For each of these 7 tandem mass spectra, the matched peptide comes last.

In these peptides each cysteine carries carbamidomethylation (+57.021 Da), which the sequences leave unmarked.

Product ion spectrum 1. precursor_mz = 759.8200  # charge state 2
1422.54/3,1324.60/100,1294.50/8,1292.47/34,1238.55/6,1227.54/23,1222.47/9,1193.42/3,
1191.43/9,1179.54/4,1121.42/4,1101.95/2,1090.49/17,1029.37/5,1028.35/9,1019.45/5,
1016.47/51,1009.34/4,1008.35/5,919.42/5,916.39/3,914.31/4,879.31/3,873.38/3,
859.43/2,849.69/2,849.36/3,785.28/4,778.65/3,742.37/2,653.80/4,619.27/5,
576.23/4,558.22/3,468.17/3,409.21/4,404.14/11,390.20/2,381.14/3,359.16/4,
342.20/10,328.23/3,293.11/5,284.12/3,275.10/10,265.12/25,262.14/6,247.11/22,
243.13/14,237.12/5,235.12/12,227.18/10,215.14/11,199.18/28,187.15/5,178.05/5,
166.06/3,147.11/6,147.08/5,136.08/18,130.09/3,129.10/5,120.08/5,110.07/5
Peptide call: IITYNEAMDSPDQ plus a sodium ion in place of a proton (+21.982 Da), site not determined (high)
Taxon: Homo sapiens
Explained peaks: 1292.47 -> y11, 199.18 -> a2, 136.08 -> imm Y, 227.18 -> b2, 1191.43 -> y10, 1028.35 -> y9, 919.42 -> b8-NH3, 147.08 -> y1, 785.28 -> y7, 914.31 -> y8, 381.14 -> y3, 328.23 -> b3, 468.17 -> y4

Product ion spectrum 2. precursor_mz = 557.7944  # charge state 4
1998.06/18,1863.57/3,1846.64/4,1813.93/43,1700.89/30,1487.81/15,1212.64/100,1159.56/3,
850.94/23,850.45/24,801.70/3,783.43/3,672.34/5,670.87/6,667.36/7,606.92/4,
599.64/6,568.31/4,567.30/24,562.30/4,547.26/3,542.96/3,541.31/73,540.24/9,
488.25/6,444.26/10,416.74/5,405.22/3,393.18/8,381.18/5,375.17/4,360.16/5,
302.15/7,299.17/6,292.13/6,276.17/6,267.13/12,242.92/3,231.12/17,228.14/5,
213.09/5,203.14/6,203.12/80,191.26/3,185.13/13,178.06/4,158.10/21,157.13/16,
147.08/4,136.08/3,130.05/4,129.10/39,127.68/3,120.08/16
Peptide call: MVALNPDFKPPADYKPPATR (very high)
Chemical formula: C102H158N26O28S
Precursor error: +1.1 ppm
Taxon: Homo sapiens
Order not shown by the fragments: M1-V2, P6-D7, P10-D13, Y14-K15, P17-A18, T19-R20
Explained peaks: 1212.64 -> y11, 203.12 -> a2, 541.31 -> y5, 1813.93 -> y16, 850.45 -> y15^2, 567.30 -> y15^3, 1998.06 -> y18, 231.12 -> b2, 120.08 -> imm F, 157.13 -> int(AL-CO), 1487.81 -> y13, 185.13 -> int(AL), 444.26 -> y4, 302.15 -> b3, 670.87 -> y12^2, 299.17 -> int(ALN), 276.17 -> y2, 228.14 -> int(LN), 672.34 -> int(PPADYK), 381.18 -> int(PPAD), 416.74 -> y7^2, 213.09 -> int(PD), 360.16 -> int(PDF), 136.08 -> imm Y

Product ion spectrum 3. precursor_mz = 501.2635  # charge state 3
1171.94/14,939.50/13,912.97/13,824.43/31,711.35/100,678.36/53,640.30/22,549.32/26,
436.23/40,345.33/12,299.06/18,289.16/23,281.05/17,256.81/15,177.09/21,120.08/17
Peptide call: GVRPDDAIELFNR (very high)
Chemical formula: C65H104N20O21
Precursor error: +0.1 ppm
Taxon: Homo sapiens
Order not shown by the fragments: G1-D6, N12-R13
Explained peaks: 711.35 -> b7, 678.36 -> y5, 436.23 -> y3, 824.43 -> b8, 549.32 -> y4, 289.16 -> y2, 640.30 -> b6, 120.08 -> imm F

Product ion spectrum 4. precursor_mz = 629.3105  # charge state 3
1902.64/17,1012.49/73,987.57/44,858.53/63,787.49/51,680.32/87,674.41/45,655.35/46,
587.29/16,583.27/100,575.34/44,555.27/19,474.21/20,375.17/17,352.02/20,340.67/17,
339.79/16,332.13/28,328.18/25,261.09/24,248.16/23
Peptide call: PNEIEPPPPEMPPWQK (high)
Chemical formula: C87H128N20O25S
Precursor error: +0.9 ppm
Order not shown by the fragments: P1-E5, P9-M11, P12-K16
Explained peaks: 583.27 -> b5, 680.32 -> b6, 1012.49 -> y8, 655.35 -> y5, 328.18 -> y5^2, 261.09 -> int(EM), 555.27 -> y9^2

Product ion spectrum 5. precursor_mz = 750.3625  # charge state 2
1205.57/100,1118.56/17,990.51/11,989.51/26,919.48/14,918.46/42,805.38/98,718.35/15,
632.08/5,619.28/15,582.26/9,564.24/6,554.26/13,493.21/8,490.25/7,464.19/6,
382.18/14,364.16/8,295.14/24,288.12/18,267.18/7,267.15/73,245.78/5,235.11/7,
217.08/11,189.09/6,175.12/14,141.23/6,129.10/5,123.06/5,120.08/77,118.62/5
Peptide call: FFSEAISVEWER (very high)
Chemical formula: C70H98N16O21
Precursor error: +0.8 ppm
Order not shown by the fragments: W10-E11
Explained peaks: 1205.57 -> y10, 805.38 -> y6, 120.08 -> imm F, 267.15 -> a2, 918.46 -> y7, 989.51 -> y8, 295.14 -> b2, 288.12 -> int(SEA), 1118.56 -> y9, 718.35 -> y5, 619.28 -> y4, 175.12 -> y1, 382.18 -> b3, 554.26 -> a5, 217.08 -> int(SE), 582.26 -> b5, 493.21 -> b4-H2O, 364.16 -> b3-H2O, 235.11 -> int(FS), 490.25 -> y3, 189.09 -> int(SE-CO), 564.24 -> b5-H2O

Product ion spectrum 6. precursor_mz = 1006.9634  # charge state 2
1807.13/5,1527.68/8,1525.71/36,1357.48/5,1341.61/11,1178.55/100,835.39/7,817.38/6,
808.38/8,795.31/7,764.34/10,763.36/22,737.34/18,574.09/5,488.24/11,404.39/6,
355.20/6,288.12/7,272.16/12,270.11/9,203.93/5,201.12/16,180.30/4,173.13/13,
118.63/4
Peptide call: SLATDPSYPCLAGPCTFR (high)
Chemical formula: C87H133N23O28S2
Precursor error: -0.5 ppm
Taxon: Homo sapiens
Order not shown by the fragments: S1-L2, T4-D5, P6-S7, P9-L11, G13-R18
Explained peaks: 1178.55 -> y10, 1525.71 -> y13, 763.36 -> y13^2, 737.34 -> y6, 201.12 -> b2, 173.13 -> a2, 272.16 -> b3, 488.24 -> b5, 1341.61 -> y11, 270.11 -> int(ATD-H2O), 808.38 -> y7, 288.12 -> int(ATD), 835.39 -> b8, 817.38 -> b8-H2O, 355.20 -> b4-H2O

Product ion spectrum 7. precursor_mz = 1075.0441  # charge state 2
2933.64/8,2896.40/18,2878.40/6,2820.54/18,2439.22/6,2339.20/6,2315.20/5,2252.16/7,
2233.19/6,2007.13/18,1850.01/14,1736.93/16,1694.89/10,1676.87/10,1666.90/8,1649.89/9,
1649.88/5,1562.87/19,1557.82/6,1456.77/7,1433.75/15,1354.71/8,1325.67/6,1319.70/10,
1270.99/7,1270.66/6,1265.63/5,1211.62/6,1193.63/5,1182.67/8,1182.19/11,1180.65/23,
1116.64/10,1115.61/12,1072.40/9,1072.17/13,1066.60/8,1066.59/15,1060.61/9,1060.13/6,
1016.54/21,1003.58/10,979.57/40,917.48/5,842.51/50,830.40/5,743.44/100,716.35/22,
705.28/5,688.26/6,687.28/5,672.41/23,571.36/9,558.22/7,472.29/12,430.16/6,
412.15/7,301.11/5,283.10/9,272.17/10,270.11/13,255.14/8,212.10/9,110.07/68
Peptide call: KDVSLTCLVVGFNPGDISVE (high)
Chemical formula: C94H153N23O32S
Precursor error: -1.7 ppm
Order not shown by the fragments: K1-L8, G11-F12, P14-E20
Explained peaks: 716.35 -> y7, 1016.54 -> b9, 1433.75 -> b13, 1115.61 -> b10, 1319.70 -> b12, 917.48 -> b8

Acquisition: organism=Homo sapiens. The protein sample was treated with trypsin for digestion. The measurements were made on LTQ Orbitrap Elite. Where isotope peaks gave a fragment's charge, it was converted to its singly charged m/z.